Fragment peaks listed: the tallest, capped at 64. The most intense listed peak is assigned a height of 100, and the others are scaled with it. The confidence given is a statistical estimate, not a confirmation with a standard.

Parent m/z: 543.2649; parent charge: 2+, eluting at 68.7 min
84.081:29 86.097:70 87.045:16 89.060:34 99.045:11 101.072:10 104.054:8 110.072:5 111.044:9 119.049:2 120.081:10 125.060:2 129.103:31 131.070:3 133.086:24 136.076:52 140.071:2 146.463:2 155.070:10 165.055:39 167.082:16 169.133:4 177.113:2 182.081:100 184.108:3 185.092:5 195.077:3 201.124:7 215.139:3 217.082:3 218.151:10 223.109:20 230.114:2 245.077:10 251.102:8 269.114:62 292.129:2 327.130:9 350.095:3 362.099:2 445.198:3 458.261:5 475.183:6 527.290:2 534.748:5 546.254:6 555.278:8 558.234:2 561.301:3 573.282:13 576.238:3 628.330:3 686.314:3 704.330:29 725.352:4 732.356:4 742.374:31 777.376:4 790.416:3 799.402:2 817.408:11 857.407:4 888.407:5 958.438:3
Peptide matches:
1) KTLDDMISY (high, 99%)
Mods: none; Molecular formula: C47H76N10O17S; Calculated monoisotopic mass: 1084.5111 Da; Mass error: +3.9 ppm; Bonds covered: 4 of 8; Observed mass: 1084.515 Da; Stretches of unproven order: K1-D4, D5-M6
Explained peaks:
immonium K-NH3	84.08
immonium L/I	86.10
immonium M	104.05
immonium Y	136.08
y1	182.08
internal IS	201.12
internal TL	215.14
y2-H2O	251.10
y2	269.11
internal DDM	362.10
b4	458.26
internal LDDM	475.18
p-NH3++	534.75
b5-H2O	555.28
b6-H2O	686.31
b6	704.33
b7-H2O	799.40
b7	817.41

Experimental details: Sample species: Homo sapiens. Experimental condition: extract: MHC class I immunoprecipitated peptides. Digestion enzyme: none used. Acquisition instrument: orbitrap.